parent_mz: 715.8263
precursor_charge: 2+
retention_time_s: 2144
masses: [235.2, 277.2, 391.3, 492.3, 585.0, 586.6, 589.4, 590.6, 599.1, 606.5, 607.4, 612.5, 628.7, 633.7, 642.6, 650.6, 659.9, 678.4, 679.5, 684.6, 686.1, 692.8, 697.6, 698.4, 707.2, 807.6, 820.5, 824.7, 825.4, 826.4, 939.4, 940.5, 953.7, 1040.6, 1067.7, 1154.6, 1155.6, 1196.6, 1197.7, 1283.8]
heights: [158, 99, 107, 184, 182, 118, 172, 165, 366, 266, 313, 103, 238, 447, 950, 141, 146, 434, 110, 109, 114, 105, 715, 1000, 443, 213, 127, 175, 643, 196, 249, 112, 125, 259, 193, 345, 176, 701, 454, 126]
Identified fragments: 235.2 -> y(2) +SE, 492.3 -> y(4) +KE, 607.4 -> y(5) +D, 678.4 -> y(6) +A, 825.4 -> y(7) +F, 953.7 -> y(8) +Q, 1040.6 -> y(9) +S, 1154.6 -> y(10) +N, 277.2 -> b(2) +LY, 391.3 -> b(3) +N, 606.5 -> b(5) +SQ, 824.7 -> b(7) +FA, 939.4 -> b(8) +D, 1067.7 -> b(9) +K, 1196.6 -> b(10) +E, 599.1 -> b(10)++, 1283.8 -> b(11) +S, 642.6 -> b(11)++, 650.6 -> y(11)-H2O++, 589.4 -> b(5)-NH3 or y(5)-H2O, 807.6 -> b(7)-NH3 or y(7)-H2O, 707.2 -> prec-H2O++, 679.5 -> y(6) isotope, 826.4 -> y(7) isotope, 940.5 -> b(8) isotope, 1155.6 -> y(10) isotope, 1197.7 -> b(10) isotope
Likeliest peptide: LYNSQFADKESE (99%)
Calculated monoisotopic mass: 1429.6361 Da
Intensity explained: 68%
Bond coverage: 10 of 11

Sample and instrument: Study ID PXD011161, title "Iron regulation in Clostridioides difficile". Origin (species): Clostridioides difficile 050-P50-2011. Conditions of this sample: material: cells (cytoplasmic proteome); genotype: wild type; treatment: high iron; dose: 15 µM iron; time: exponential growth phase; medium: Clostridium difficile minimal medium (CDMM). Digestion: trypsin. Instrument: LTQ Orbitrap Elite (fragmentation by CID). Expect fragment mass errors of up to 0.5 m/z.